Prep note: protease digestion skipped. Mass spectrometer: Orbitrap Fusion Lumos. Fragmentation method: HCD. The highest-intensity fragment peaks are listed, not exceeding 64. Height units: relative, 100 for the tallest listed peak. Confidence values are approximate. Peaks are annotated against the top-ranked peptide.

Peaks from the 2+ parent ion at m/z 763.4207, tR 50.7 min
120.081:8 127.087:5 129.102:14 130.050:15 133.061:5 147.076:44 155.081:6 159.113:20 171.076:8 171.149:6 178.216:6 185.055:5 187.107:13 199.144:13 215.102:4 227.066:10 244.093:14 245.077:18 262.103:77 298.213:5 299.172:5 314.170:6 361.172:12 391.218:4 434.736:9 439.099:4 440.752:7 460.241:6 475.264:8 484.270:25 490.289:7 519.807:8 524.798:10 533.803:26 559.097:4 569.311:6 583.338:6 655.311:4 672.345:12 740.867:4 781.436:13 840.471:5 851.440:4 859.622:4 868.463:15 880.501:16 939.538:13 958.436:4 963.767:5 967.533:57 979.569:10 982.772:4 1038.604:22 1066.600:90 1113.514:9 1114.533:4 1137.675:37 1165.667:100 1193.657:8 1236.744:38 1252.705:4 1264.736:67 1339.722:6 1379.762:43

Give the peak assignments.
- 147.08: y1
- 262.10: y2
- 361.17: y3
- 460.24: y4
- 1252.71: y12
- 1339.72: y13
- 187.11: b2
- 672.35: b7
- 868.46: b9
- 434.74: b9 2+
- 967.53: b10
- 484.27: b10 2+
- 1066.60: b11
- 533.80: b11 2+
- 1165.67: b12
- 583.34: b12 2+
- 1264.74: b13
- 1379.76: b14
- 130.05: y1-NH3
- 244.09: y2-H2O
- 245.08: y2-NH3
- 655.31: b7-NH3
- 851.44: b9-NH3
- 475.26: b10-H2O 2+
- 524.80: b11-H2O 2+
- 159.11: a2
- 840.47: a9
- 939.54: a10
- 1038.60: a11
- 1137.68: a12
- 1236.74: a13
- 171.15: int VV-CO
- 199.14: int VV
- 215.10: int VD
- 298.21: int VVV
- 314.17: int VVD

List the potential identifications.
- SVSGGQRPVVVVVDQ - 99%

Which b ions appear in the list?
b2, b7, b9, b10, b11, b12, b13 and b14.

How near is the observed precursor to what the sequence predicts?
We calculate m/z 763.4203, so the error is +0.6 ppm.